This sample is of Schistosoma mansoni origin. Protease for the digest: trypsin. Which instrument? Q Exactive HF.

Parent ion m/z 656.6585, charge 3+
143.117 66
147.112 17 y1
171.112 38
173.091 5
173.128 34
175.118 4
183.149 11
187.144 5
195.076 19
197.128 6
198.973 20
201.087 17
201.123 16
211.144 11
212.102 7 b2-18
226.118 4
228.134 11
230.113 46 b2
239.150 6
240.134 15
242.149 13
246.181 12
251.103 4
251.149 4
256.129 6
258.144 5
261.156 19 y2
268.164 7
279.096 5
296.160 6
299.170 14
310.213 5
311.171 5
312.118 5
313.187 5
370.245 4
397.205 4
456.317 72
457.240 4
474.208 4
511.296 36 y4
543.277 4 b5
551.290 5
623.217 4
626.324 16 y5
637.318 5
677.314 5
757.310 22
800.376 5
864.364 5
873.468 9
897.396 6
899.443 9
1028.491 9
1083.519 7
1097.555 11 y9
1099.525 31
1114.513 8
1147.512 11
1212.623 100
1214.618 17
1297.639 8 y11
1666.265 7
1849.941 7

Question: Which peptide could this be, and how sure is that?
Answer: TQEALQAEEDKVN[Deamidated]HLNK, probability 98%

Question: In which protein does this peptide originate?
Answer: Paramyosin (A0A3Q0KIP4), residues 992 to 1008 (shared; other genes: 3).